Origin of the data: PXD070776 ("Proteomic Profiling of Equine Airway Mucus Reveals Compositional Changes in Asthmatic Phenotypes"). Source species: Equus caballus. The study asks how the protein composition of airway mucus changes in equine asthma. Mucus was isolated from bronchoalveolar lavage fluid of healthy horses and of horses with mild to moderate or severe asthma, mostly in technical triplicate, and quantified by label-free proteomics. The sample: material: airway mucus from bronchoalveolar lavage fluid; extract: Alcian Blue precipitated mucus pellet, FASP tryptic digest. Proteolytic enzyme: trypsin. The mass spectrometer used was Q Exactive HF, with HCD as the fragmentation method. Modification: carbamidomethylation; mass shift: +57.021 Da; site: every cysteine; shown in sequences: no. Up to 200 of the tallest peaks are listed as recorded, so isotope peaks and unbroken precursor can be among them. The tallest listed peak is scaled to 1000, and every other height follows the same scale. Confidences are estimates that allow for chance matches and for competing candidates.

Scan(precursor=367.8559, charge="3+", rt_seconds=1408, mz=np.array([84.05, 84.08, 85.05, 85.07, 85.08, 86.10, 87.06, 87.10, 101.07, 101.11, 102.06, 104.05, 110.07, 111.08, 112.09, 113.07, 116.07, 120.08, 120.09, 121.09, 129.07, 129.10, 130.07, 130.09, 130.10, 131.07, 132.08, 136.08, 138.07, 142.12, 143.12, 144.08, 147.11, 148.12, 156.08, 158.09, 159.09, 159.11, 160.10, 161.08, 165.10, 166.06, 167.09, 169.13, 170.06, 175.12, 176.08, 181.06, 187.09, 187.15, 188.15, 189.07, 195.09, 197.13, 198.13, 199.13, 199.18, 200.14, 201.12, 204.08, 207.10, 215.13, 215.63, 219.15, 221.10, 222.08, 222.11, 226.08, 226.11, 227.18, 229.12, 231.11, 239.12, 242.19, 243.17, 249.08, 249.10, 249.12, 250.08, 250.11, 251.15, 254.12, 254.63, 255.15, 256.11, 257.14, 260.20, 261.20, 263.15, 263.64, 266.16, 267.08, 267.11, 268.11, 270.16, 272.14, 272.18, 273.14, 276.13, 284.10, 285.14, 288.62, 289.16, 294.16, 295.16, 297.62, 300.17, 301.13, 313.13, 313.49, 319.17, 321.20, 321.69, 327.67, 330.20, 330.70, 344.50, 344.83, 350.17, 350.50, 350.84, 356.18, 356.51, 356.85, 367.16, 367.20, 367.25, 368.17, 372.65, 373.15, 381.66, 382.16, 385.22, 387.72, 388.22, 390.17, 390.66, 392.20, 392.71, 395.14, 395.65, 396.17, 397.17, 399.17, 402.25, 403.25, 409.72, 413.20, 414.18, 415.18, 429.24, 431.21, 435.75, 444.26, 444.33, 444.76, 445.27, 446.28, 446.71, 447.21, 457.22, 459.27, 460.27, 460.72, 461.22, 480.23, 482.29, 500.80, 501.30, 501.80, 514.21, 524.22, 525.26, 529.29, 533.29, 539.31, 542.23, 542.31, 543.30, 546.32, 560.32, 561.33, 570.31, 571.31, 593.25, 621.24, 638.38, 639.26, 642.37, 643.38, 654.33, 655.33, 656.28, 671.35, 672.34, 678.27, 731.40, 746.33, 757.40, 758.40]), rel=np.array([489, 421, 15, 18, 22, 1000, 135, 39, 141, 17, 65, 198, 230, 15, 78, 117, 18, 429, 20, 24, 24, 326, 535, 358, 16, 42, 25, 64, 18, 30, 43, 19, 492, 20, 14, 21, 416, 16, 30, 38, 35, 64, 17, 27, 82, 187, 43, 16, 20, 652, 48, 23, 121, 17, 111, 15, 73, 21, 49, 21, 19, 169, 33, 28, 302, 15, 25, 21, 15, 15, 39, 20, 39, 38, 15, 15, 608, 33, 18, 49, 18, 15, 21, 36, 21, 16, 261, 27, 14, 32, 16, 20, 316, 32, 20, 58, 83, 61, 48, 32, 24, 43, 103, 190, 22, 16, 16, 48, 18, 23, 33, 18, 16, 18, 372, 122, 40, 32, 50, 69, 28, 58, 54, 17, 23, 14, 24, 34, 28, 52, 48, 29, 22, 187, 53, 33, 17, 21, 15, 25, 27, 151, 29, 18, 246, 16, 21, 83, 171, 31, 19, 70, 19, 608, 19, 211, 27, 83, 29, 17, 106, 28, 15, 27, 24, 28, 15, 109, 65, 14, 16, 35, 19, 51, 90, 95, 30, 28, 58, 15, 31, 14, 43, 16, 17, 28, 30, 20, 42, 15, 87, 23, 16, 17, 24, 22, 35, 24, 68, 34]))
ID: EHFQNWLK (99%)
Molecular formula: C52H72N14O13; Theoretical neutral mass: 1100.5403 Da; Explained intensity: 44%; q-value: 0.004; Source protein: Transgelin (TAGLN2, F6QXN5); Position in protein: 70-77; Taxon: Equus caballus; Order not fixed by the main ion series: E1-H2
What each peak is:
- Imm-L/I, 86.10
- b2-H2O, 249.10
- y1, 147.11
- Imm-E-H2O, 84.05
- Imm-F, 120.08
- Imm-K-NH3, 84.08
- Imm-W, 159.09
- y1-NH3, 130.09
- y1-H2O, 129.10
- b2, 267.11
- y2, 260.20
- Imm-H, 110.07
- b3, 414.18
- y3-NH3^2, 215.13
- b3-H2O, 396.17
- Imm-Q, 101.07
- Imm-N, 87.06
- internal HFQ, 413.20
- y3, 446.28
- a1, 102.06
- Imm-L/I isotope, 87.10
- a2, 239.12
- y2-H2O, 242.19
- b4-H2O, 524.22
- y3-NH3^2 isotope, 215.63
- b2 isotope, 268.11
- y4, 560.32
- b3 isotope, 415.18
- Imm-W isotope, 160.10
- b3-H2O isotope, 397.17
- y4-H2O, 542.31
- y2 isotope, 261.20
- Imm-F isotope, 121.09
- Imm-K-NH3 isotope, 85.08
- y6-NH3^2, 409.72
- y1 isotope, 148.12
- b5-NH3, 639.26
- Imm-K, 101.11
- y5-NH3, 671.35
- b5, 656.28
- y2-NH3, 243.17
- Imm-H isotope, 111.08
- Imm-E-H2O isotope, 85.05
- y4 isotope, 561.33